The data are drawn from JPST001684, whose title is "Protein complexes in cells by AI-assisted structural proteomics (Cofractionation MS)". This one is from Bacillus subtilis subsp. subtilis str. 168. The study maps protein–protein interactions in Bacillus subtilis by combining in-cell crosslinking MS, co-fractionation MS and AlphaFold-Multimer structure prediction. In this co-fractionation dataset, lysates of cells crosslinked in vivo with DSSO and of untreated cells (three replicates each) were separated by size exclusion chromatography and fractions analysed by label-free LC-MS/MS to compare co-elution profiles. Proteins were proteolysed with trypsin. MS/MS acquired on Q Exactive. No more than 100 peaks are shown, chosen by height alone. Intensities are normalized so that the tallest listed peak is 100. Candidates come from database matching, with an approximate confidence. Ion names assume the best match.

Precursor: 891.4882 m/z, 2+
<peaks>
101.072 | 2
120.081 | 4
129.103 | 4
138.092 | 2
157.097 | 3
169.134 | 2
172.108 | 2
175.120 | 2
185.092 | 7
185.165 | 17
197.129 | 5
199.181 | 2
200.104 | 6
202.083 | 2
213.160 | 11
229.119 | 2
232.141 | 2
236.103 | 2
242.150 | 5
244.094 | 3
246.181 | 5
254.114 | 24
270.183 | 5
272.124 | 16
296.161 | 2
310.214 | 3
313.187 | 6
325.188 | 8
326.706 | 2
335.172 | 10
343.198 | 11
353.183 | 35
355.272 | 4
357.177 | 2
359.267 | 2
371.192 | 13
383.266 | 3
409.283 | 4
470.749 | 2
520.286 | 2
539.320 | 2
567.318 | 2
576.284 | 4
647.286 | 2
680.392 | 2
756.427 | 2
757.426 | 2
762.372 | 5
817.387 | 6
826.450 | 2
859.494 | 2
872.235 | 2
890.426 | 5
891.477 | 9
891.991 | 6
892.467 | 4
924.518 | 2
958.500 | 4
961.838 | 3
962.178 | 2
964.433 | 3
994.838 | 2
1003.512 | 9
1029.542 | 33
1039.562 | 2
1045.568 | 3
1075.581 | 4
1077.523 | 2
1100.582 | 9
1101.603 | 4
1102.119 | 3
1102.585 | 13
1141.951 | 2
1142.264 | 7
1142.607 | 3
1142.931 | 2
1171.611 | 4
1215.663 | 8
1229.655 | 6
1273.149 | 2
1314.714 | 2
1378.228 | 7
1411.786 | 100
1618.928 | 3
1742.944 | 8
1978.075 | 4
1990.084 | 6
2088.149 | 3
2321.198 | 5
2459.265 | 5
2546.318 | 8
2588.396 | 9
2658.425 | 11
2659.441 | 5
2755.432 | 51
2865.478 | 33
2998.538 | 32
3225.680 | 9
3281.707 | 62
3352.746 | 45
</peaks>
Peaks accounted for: imm(Q) at 101.07 | a2+ at 157.10 | y1+ at 175.12 | b2+ at 185.09 | y2+ at 232.14 | b3-H2O+ at 254.11 | b3+ at 272.12 | int. PVI at 310.21 | a4+ at 343.20 | b4-H2O+ at 353.18 | b4+ at 371.19 | int. VPVI at 409.28 | a6+ at 539.32 | b6+ at 567.32 | y5+ at 576.28 | b7+ at 680.39 | y6+ at 762.37 | y8+ at 1003.51 | y9+ at 1102.59 | y10+ at 1215.66 | y11+ at 1314.71 | y12+ at 1411.79
Match: SPSVPVIVIQWGTWGR, confident, 99%
PTMs: none
Elemental formula: C84H128N22O21
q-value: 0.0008
Protein match: Uroporphyrinogen-III C-methyltransferase (nasF, P42437)
Residues: 193-208
Taxon: Bacillus subtilis
Neutral mass: 1780.962 Da
Residues whose order the peaks leave open: S1-P2, I9-Q10, G12-W14